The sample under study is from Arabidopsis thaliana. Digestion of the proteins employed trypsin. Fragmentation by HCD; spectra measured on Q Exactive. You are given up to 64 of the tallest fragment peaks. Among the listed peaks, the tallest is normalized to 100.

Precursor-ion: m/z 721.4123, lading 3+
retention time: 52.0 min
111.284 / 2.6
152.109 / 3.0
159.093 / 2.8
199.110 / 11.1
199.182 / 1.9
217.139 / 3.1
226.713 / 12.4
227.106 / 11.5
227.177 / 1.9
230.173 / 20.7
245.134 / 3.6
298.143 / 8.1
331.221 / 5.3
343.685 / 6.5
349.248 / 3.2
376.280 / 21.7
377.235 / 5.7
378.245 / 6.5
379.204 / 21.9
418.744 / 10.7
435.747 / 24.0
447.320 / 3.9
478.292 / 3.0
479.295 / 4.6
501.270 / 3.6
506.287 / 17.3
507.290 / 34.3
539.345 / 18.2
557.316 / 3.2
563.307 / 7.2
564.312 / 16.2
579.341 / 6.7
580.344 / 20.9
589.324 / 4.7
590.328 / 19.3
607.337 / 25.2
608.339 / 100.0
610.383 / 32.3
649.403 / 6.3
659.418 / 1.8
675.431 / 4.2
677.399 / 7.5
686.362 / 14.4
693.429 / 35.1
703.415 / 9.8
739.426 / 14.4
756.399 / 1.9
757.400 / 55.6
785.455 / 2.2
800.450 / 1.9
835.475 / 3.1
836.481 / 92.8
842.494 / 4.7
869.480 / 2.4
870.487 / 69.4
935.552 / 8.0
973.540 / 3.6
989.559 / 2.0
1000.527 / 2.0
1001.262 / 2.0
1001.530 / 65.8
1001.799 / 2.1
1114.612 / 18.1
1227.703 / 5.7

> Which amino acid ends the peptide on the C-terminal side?
K, lysine.

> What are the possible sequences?
(tmt)-TPEEALMILVPEAYK(tmt)
Confidence: probable
Lower-ranked matches: -

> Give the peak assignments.
376.28 [y(1)]; 539.35 [y(2)]; 610.38 [y(3)]; 739.43 [y(4)]; 836.48 [y(5)]; 418.74 [y(5)(2+)]; 935.55 [y(6)]; 331.22 [b(1)]; 557.32 [b(3)]; 686.36 [b(4)]; 757.40 [b(5)]; 870.49 [b(6)]; 1001.53 [b(7)]; 1114.61 [b(8)]; 1227.70 [b(9)]; 842.49 [a(6)]; 973.54 [a(7)]; 199.11 [int(PE-28)]; 199.18 [int(IL-28)]; 217.14 [int(LM-28)]; 227.11 [int(PE)]; 227.18 [int(IL)]; 245.13 [int(LM)]; 298.14 [int(PEA)]; 230.17 [cleaved tag]